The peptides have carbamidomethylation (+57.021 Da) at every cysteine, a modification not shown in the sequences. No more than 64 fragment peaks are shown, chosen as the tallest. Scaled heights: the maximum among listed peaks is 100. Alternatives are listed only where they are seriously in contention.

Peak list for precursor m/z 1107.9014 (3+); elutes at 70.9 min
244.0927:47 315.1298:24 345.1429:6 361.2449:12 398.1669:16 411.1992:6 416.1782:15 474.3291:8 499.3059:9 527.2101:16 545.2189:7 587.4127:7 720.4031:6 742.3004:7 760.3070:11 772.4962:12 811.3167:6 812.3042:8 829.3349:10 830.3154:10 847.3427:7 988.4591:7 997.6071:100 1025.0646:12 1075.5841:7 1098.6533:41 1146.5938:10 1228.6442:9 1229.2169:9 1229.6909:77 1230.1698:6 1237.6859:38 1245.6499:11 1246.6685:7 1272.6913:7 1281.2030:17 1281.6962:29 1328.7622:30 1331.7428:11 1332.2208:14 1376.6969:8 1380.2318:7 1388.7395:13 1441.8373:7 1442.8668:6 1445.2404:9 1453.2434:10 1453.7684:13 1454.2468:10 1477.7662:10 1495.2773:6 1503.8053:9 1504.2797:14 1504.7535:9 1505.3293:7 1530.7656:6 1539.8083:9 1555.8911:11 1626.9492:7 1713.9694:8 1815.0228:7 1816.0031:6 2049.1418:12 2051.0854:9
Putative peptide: DQATENTSPLNTPHTSANLVMTPQGQLLTLK as its M+1 isotope
Estimated probability: 90%
PTMs: none
Molecular formula: C141H234N40O50S
Theoretical neutral mass: 3319.6718 Da
Intensity explained: 75%
Bonds covered: 20 of 30
Protein match: MAX gene-associated protein (MGA, Q8IWI9)
Location: 2578-2608
Taxon: Homo sapiens
Observed mass: 3320.682 Da (M+1 peak)
Stretches of unproven order: D1-Q2, N6-T7, P9-N11, P13-H14, S16-A17, P23-Q24, G25-Q26, T29-K31
Explained peaks: 997.6071: y9 | 1229.6909: y11 | 244.0927: b2 | 1098.6533: y10 | 1237.6859: y23^2 | 1328.7622: y12 | 1281.6962: y24^2 isotope | 315.1298: b3 | 1281.2030: y24^2 | 527.2101: b5-H2O | 398.1669: b4-H2O | 416.1782: b4 | 1388.7395: y26^2 | 772.4962: y7 | 1025.0646: y19^2 | 2049.1418: y19 | 361.2449: y3 | 760.3070: b7 | 1555.8911: y14 | 829.3349: b8-H2O | 830.3154: b8-NH3 | 1453.2434: y27^2 | 499.3059: y9^2 | 474.3291: y4 | 1713.9694: y16 | 742.3004: b7-H2O | 1380.2318: y26-NH3^2 | 1272.6913: y24-NH3^2 | 1441.8373: y13 | 1815.0228: y17 | 587.4127: y5 | 1075.5841: y20^2 | 545.2189: b5 | 847.3427: b8 | 988.4591: b19-NH3^2 | 345.1429: internal TEN | 411.1992: internal PQGQ | 1495.2773: y28-NH3^2

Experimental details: Species: Homo sapiens. Experimental condition: strain: U2OS; treatment: hydroxyurea; time: 24 h; extract: His10-SUMO-2 conjugate purification (denaturing). Protease for the digest: trypsin. Fragmentation was carried out by HCD.